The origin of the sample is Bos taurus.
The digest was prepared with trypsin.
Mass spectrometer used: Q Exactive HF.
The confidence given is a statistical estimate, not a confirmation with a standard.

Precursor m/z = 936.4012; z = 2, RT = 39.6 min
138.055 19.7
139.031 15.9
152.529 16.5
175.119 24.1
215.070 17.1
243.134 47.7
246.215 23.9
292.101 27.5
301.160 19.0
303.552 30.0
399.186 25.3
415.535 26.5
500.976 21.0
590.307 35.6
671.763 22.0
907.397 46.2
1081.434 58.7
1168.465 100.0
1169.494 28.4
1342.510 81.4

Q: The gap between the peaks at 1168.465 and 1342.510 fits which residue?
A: Here the gap is 174.045, a match for cysteine (C) with propionamide with its residue mass of 174.046.

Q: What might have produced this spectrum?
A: LESSLC(+71.04)SC(+71.04)SDDC(+71.04)LQR, 0.99

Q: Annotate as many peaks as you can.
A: 1168.47 [y9] | 1342.51 [y10] | 1081.43 [y8] | 243.13 [b2] | 907.40 [y7] | 590.31 [y4] | 399.19 [b4-H2O] | 175.12 [y1] | 671.76 [y10 2+]

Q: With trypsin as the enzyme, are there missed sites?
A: No.

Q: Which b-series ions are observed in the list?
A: b2.

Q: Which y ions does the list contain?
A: y1, y4, y7, y8, y9 and y10.